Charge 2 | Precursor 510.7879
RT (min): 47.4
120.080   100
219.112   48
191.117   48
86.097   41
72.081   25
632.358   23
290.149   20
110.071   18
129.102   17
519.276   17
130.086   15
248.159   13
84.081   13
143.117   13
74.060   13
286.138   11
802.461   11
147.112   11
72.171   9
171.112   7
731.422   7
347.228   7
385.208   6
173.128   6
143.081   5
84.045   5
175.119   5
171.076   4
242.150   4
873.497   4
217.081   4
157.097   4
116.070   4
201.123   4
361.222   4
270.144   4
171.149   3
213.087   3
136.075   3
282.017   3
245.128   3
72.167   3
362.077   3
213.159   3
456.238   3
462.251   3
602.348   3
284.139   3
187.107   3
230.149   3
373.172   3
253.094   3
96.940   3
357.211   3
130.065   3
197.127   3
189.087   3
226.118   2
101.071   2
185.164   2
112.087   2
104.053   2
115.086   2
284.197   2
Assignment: FAAVLGDVTK
Confidence in the match: near certain, 99%
Lower-ranked matches: none found
Modified residues: none; Chemical formula: C47H77N11O14; Calculated monoisotopic mass: 1019.5651 Da; Precursor mass error: -3.8 ppm; Matched intensity: 81%; Bond coverage: 9 of 9; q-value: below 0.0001; Taxon: Nitrospira moscoviensis; Neutral mass: 1019.561 Da
Fragment matches: 147.112 is y1 | 248.159 is y2 | 347.228 is y3 | 462.251 is y4 | 519.276 is y5 | 632.358 is y6 | 731.422 is y7 | 802.461 is y8 | 873.497 is y9 | 219.112 is b2 | 290.149 is b3 | 129.102 is y1-H2O | 130.086 is y1-NH3 | 230.149 is y2-H2O | 357.211 is y7-H2O(2+) | 191.117 is a2 | 115.086 is int AA-CO | 143.081 is int AA | 143.117 is int AV-CO | 171.112 is int AV | 173.128 is int VT-CO | 185.164 is int VL-CO | 201.123 is int VT | 213.159 is int VL | 242.150 is int AAV | 284.197 is int AVL | 286.138 is int LGD | 373.172 is int GDVT | 385.208 is int VLGD | 72.081 is immonium V | 74.060 is immonium T | 84.081 is immonium K-NH3 | 86.097 is immonium L/I | 120.080 is immonium F

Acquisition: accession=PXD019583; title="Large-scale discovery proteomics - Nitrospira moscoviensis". Origin (species): Nitrospira moscoviensis. Sample conditions: run type: fraction series; strain: M-1; genome: NZ_CP011801.1; material: cells; medium: NOB mineral salts medium with nitrite; setting: membrane bioreactor, steady state; extract: soluble protein fraction, high pH reversed-phase fractionated; fraction: high pH fraction 6. Protease: trypsin. Spectrometer: Q Exactive.